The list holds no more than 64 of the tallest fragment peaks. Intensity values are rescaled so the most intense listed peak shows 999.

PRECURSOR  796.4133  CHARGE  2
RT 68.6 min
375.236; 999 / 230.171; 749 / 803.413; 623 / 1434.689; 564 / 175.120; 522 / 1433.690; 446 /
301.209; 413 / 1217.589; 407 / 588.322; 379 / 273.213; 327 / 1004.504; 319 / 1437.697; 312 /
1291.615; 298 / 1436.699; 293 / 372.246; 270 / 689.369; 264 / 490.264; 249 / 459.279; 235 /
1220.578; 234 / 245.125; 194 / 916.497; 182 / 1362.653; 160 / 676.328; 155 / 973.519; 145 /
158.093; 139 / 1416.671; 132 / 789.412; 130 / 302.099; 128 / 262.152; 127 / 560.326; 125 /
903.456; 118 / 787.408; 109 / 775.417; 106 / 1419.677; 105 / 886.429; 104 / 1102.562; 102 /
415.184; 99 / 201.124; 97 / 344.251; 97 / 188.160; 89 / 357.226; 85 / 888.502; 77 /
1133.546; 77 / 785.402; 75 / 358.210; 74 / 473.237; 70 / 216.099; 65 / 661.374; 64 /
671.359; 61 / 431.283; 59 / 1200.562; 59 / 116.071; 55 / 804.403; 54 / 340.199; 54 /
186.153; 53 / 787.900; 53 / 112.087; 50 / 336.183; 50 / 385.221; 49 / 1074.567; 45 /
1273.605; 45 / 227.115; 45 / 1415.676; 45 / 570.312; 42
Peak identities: y1 175.12 | y2 262.15 | y3 375.24 | y4 490.26 | y6 676.33 | y7 789.41 | y8 903.46 | y9 1004.50 | y10 1133.55 | y11 1220.58 | y12 1291.62 | b1 301.21 | b2 372.25 | b3 459.28 | b4 588.32 | b5 689.37 | b6 803.41 | b7 916.50 | b8 973.52 | b9 1102.56 | b10 1217.59 | y1-NH3 158.09 | y2-NH3 245.13 | y3-H2O 357.23 | y3-NH3 358.21 | y4-NH3 473.24 | y8-NH3 886.43 | y12-H2O 1273.61 | b4-H2O 570.31 | b5-H2O 671.36 | b6-H2O 785.40 | b10-NH3 1200.56 | a1 273.21 | a2 344.25 | a3 431.28 | a4 560.33 | a5 661.37 | a6 775.42 | a7 888.50 | a9 1074.57 | prec-H2O²⁺ 787.41 | prec-NH3²⁺ 787.90 | int LS 201.12 | int TN 216.10 | int GED 302.10 | int LGED 415.18 | immonium R-NH3 112.09 | tag ion 230.17
Match: [+229.1629]-AASETNLGEDLSR (confidence 99%)
Modified residues: a TMT 6/10/11-plex tag on the N-terminus; Molecular formula: C62[13C]4H111N18[15N]O26; Theoretical neutral mass: 1590.8052 Da; Matched intensity: 79%; Cleavages seen: 12 of 12; Protein match: Flagellar biosynthesis protein FlhA (flhA, B8FTQ1); Precursor neutral mass: 1590.812 Da; Stretches of unproven order: none

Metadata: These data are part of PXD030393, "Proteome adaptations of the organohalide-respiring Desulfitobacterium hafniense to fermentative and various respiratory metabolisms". The sample was taken from Desulfitobacterium hafniense DCB-2. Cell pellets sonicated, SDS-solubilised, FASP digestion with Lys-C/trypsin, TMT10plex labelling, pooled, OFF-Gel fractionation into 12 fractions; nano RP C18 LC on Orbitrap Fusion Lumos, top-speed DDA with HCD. Recorded for this sample: strain: DCB-2; material: cells; extract: OFF-Gel peptide fraction; fraction: 01. The proteins underwent trypsin digestion. The peptide ions were fragmented by HCD; the mass spectrometer was Orbitrap Fusion Lumos.